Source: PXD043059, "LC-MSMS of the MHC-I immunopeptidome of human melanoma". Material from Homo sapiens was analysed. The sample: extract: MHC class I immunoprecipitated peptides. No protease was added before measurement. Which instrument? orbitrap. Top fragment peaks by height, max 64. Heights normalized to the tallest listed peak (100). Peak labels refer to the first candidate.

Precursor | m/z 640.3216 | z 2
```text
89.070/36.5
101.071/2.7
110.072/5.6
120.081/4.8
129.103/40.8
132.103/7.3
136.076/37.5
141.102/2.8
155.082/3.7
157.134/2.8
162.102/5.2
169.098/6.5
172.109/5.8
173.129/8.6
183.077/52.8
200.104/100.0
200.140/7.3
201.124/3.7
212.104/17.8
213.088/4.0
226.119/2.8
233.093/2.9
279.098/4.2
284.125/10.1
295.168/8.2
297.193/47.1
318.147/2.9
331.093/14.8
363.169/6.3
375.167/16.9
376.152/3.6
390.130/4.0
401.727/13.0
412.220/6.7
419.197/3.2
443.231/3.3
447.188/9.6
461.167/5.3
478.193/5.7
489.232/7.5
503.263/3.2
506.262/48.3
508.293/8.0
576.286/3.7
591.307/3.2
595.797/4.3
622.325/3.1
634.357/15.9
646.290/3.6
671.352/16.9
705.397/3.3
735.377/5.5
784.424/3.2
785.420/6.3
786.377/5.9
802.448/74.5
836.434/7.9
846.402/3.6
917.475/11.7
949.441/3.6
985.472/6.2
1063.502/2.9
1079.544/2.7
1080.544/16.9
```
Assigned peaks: 132.103: y1; 295.168: y2; 506.262: y4; 634.357: y5; 705.397: y6; 802.448: y7; 401.727: y7(2+); 917.475: y8; 1080.544: y9; 200.104: b2; 363.169: b3; 478.193: b4; 646.290: b6; 985.472: b9; 489.232: y4-NH3; 785.420: y7-NH3; 1063.502: y9-NH3; 595.797: y10-H2O(2+); 183.077: b2-NH3; 461.167: b4-NH3; 172.109: a2; 141.102: int PA-CO; 169.098: int PA; 200.140: int AK; 212.104: int PN; 213.088: int DP; 279.098: int YD; 284.125: int DPA; 297.193: int PAK; 375.167: int PNY; 376.152: int YDP; 412.220: int DPAK; 447.188: int YDPA; 503.263: int KPNY; 508.293: int PAKPN; 671.352: int PAKPNY; 101.071: imm(Q); 136.076: imm(Y)
Putative peptide: AQYDPAKPNYI [firm]
Mods: none
Chemical formula: C59H86N14O18
Calculated mass: 1278.6245 Da
Matched intensity: 76%
Bond coverage: 8 of 10
Residues whose order the peaks leave open: A1-Q2, P8-N9